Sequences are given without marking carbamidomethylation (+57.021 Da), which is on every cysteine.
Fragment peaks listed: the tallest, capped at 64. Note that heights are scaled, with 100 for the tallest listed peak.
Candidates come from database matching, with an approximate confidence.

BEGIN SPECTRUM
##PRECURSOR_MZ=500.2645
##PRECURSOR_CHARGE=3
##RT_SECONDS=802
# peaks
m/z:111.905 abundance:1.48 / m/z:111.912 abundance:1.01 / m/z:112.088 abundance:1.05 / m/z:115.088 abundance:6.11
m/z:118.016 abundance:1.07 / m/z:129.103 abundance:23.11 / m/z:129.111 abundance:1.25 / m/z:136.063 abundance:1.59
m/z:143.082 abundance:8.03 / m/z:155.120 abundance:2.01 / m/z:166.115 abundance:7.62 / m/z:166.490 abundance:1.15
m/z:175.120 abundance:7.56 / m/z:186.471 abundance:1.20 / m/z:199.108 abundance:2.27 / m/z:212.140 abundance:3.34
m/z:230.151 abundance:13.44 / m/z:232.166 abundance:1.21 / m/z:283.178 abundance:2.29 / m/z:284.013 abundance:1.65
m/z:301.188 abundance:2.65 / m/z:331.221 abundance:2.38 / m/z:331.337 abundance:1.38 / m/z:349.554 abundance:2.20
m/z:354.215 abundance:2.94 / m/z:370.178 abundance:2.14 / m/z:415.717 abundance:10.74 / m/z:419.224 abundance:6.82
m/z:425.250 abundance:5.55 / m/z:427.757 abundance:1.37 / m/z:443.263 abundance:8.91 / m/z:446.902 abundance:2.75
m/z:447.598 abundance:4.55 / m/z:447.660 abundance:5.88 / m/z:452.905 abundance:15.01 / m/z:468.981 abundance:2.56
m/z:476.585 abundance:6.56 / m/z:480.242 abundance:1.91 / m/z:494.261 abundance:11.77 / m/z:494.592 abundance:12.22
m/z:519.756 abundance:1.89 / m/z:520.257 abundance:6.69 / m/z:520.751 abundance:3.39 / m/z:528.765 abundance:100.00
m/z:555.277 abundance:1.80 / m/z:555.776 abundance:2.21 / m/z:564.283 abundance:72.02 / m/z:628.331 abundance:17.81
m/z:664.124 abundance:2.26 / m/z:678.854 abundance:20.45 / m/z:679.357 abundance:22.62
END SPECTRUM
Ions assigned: y1 (175.12), y2 (331.22), y2++ (166.12), y8++ (415.72), y9++ (480.24), y10++ (528.77), y11++ (564.28), y12++ (628.33), y12+++ (419.22), y13++ (678.85), y13+++ (452.91), y14+++ (476.59), b2 (143.08), b5 (443.26), y10-H2O++ (519.76), y11-H2O++ (555.28), y11-NH3++ (555.78), b4-H2O (354.22), b5-H2O (425.25), a2 (115.09), precursor-H2O+++ (494.26), precursor-NH3+++ (494.59), internal TK-H2O (212.14), internal TK (230.15), internal ATK-H2O (283.18), internal ATK (301.19), imm(R-NH3) (112.09), y13++ isotope (679.36)
Best candidate: AATKAPEGNGAAERR 0.99
PTMs: none
Elemental formula: C60H103N23O22
Calculated monoisotopic mass: 1497.7648 Da
Protein match: 2-oxoglutarate and iron-dependent oxygenase domain-containing protein 3 (OGFOD3, Q6PK18)
Protein positions: 7-21
Stretches of unproven order: G8-E13

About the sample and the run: The biological source of the sample is Homo sapiens. Digested with trypsin. Method used for fragmentation: HCD.